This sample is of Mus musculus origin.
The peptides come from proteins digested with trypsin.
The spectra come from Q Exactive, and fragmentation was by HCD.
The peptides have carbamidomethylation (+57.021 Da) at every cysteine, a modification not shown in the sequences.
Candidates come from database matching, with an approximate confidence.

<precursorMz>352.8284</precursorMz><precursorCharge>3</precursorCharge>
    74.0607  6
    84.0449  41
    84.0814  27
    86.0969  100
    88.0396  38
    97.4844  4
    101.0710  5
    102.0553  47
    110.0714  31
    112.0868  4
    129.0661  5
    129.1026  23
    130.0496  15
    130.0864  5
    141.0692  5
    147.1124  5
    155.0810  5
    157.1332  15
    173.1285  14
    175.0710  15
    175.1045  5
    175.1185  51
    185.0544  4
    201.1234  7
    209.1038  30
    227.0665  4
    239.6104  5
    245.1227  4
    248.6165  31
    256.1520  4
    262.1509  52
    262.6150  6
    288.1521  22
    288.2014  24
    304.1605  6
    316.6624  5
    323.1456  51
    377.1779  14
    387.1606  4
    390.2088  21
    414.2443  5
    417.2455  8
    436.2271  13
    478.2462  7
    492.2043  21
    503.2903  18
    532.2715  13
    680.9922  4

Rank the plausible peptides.
AHNIEDDSR [99%]

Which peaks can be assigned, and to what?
{"y1": 175.1185, "y2": 262.1509, "y3": 377.1779, "y4": 492.2043, "b2": 209.1038, "b3": 323.1456, "b4": 436.2271, "y2-17": 245.1227, "Imm-E-18": 84.0449, "Imm-L/I": 86.0969, "Imm-D": 88.0396, "Imm-E": 102.0553, "Imm-H": 110.0714, "Imm-R-17": 112.0868}

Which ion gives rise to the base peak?
m/z 86.0969 corresponds to Imm-L/I, i.e. the immonium ion of leucine or isoleucine.

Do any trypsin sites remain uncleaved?
None were missed.

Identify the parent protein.
ERC protein 2 (Erc2, Q6PH08), residues 688 to 696.

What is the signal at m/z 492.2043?
Ion: y4. m/z: 492.2043. Corresponds to the last 4 residues (DDSR), charge 1+.